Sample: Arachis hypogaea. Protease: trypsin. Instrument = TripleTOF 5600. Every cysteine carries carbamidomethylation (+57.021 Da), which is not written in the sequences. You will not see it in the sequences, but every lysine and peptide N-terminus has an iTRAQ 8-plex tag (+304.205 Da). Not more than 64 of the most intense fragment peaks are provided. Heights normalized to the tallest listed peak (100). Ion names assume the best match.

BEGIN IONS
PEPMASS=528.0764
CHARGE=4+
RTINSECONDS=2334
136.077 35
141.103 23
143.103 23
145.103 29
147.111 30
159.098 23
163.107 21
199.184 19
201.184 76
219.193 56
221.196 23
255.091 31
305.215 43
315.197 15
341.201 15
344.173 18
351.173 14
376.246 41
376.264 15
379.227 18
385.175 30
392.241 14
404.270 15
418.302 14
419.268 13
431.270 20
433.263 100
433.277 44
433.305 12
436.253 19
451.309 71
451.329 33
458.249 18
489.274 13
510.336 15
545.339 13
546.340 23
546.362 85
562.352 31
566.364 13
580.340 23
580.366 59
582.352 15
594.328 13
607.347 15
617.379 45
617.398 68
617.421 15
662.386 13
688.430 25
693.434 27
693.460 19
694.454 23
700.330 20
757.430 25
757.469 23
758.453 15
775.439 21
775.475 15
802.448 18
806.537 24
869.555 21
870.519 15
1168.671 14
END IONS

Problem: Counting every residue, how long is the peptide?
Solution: It has 15 residues.

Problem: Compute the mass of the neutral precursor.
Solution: It is 2108.276 Da, since (m/z − 1.00728) × 4 gives that value.

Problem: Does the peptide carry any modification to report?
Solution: No modification to report.

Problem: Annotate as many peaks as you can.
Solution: 451.329 is y_1, 580.366 is y_2, 693.434 is y_3, 806.537 is y_4, 376.246 is b_1, 433.277 is b_2, 546.362 is b_3, 617.398 is b_4, 688.430 is b_5, 775.475 is b_6, 562.352 is y_2-H2O, 757.469 is b_6-H2O, 870.519 is b_7-H2O, 305.215 is whole tag

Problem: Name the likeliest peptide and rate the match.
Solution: {"AGIAASLTSQVLIEK": "99%"}

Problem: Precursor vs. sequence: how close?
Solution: Theoretical m/z = 528.0739, thus error = +4.7 ppm.